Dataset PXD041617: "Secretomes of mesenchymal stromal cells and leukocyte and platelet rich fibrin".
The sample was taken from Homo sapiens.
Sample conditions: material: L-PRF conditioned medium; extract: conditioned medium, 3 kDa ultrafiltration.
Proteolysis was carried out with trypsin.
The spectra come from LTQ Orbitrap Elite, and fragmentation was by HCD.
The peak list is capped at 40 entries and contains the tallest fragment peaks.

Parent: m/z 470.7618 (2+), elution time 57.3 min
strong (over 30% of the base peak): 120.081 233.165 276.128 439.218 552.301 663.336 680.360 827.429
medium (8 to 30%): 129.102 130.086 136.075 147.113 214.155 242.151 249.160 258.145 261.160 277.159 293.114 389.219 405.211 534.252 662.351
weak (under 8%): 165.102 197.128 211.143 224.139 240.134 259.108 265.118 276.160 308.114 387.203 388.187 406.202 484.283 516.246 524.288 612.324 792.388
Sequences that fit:
- IFQLYEK (prob. 0.99)
Modified residues: none | Molecular formula: C46H69N9O12 | Theoretical neutral mass: 939.5066 Da | Precursor error: +2.6 ppm | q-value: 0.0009 | Protein's organism: Homo sapiens | Termini: one end was not made by the enzyme | Order not fixed by the main ion series: Y5-E6
Matched peaks:
120.08	immonium F
827.43	y6
233.17	a2
439.22	y3
663.34	y5-NH3
552.30	y4
680.36	y5
389.22	b3
136.08	immonium Y
147.11	y1
129.10	y1-H2O
662.35	y5-H2O
258.15	y2-H2O
130.09	y1-NH3
261.16	b2
293.11	int(YE)
405.21	y6-H2O++
242.15	int(QL)
214.16	int(QL-CO)
534.25	int(QLYE)
265.12	int(YE-CO)